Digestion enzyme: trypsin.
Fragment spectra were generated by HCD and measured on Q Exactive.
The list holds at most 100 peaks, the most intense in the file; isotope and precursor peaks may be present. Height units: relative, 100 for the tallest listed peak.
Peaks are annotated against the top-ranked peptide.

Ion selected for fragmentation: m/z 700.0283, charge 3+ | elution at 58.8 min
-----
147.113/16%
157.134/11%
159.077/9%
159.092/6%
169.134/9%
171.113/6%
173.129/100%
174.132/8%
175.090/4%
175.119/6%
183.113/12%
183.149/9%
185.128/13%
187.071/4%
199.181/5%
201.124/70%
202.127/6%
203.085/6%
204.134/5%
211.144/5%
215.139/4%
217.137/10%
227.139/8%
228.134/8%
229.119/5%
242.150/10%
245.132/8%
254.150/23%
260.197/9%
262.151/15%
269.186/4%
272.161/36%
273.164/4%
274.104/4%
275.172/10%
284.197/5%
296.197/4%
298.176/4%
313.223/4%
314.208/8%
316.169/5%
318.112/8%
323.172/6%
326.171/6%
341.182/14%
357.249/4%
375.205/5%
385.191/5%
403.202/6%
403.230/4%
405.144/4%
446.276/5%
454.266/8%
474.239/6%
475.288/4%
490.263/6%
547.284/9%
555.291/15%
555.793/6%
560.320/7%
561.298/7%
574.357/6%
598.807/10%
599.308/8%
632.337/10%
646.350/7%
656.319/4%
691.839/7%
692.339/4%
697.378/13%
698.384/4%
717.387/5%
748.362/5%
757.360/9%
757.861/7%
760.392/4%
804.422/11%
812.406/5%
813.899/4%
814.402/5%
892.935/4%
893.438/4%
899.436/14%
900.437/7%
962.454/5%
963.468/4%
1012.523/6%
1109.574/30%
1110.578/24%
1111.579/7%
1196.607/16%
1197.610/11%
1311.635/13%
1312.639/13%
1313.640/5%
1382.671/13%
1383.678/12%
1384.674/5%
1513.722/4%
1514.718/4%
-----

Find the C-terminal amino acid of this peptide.
Lysine (K).

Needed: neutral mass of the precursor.
2097.063 Da. Working: subtract the proton mass 1.00728 from the m/z, then multiply by 3.

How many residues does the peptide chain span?
Residues: 19.

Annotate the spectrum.
- y1 +K, 147.113
- y2 +L, 260.197
- y3 +W, 446.276
- y4 +N, 560.320
- y5 +H, 697.378
- y6 +D, 812.406
- y7 +S, 899.436
- y8 +L, 1012.523
- y9 +P, 1109.574
- y9 2+, 555.291
- y10 +S, 1196.607
- y10 2+, 598.807
- y11 +D, 1311.635
- y11 2+, 656.319
- y12 +A, 1382.671
- y12 2+, 691.839
- y13 +M, 1513.722
- y13 2+, 757.360
- y14 2+ +L, 813.899
- y16 2+ +SA, 892.935
- b2 +SL, 201.124
- b3 +I, 314.208
- b2-H2O, 183.113
- b3-H2O, 296.197
- b5-H2O, 454.266
- a2, 173.129
- internal AL-CO, 157.134
- internal SA, 159.077
- internal MA-CO, 175.090
- internal PL-CO, 183.149
- internal AL, 185.128
- internal AD, 187.071
- internal MA, 203.085
- internal PL, 211.144
- internal LM-CO, 217.137
- internal LM, 245.132
- internal ISA-H2O, 254.150
- internal ISA, 272.161
- internal ADS, 274.104
- internal SPL, 298.176
- internal ALM, 316.169
- internal MAD, 318.112
- internal SALM, 403.202
- internal MADS, 405.144
- W immonium, 159.092
- a2 13C, 174.132
- b2 13C, 202.127
- internal ISA 13C, 273.164
- y9 2+ 13C, 555.793
- y10 2+ 13C, 599.308
- y12 2+ 13C, 692.339
- y5 13C, 698.384
- y13 2+ 13C, 757.861
- y14 2+ 13C, 814.402
- y16 2+ 13C, 893.438
- y7 13C, 900.437
- y9 13C, 1110.578
- y9 13C2, 1111.579
- y10 13C, 1197.610
- y11 13C, 1312.639
- y11 13C2, 1313.640
- y12 13C, 1383.678
- y12 13C2, 1384.674
- y13 13C, 1514.718

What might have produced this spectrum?
SLISALMADSPLSDHNWLK
Confidence in the match: very strong, 99%

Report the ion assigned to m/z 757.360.
mz=757.360; ion=y13 2+; description=the last 13 residues (MADSPLSDHNWLK), charge 2+